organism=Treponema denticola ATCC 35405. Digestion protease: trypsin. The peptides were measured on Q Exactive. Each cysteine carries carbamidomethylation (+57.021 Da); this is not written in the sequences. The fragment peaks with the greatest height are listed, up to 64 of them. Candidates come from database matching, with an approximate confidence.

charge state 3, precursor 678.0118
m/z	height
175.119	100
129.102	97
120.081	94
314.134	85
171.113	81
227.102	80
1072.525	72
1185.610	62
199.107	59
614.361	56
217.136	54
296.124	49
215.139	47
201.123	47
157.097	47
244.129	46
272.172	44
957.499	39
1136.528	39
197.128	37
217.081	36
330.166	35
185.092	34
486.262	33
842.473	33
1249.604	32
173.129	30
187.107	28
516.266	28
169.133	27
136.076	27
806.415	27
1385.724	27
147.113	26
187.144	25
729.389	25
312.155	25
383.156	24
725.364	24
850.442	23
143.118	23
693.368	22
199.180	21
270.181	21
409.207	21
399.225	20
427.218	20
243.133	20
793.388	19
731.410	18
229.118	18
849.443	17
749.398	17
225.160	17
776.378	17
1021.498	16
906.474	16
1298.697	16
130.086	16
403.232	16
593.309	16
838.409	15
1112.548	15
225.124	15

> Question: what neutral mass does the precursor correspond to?
2031.014 Da [(m/z − 1.00728) × 3].

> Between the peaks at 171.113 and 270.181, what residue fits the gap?
The peaks are 99.068 apart, matching valine (V) with residue mass 99.068.

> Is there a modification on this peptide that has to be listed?
Yes, oxidation on M15.

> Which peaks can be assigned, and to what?
  175.119 y_1+
  403.232 y_3+
  793.388 y_6+
  906.474 y_7+
  1021.498 y_8+
  1136.528 y_9+
  1249.604 y_10+
  725.364 y_12++
  838.409 y_14++
  171.113 b_2+
  270.181 b_3+
  614.361 y_5-CH4SO+
  729.389 y_6-CH4SO+
  842.473 y_7-CH4SO+
  957.499 y_8-CH4SO+
  1072.525 y_9-CH4SO+
  1185.610 y_10-CH4SO+
  1298.697 y_11-CH4SO+
  1385.724 y_12-CH4SO+
  693.368 y_12-CH4SO++
  806.415 y_14-CH4SO++
  143.118 a_2+

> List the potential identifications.
IGVSPESLLDDLDKM(+15.99)LDR
Assignment confidence: 99%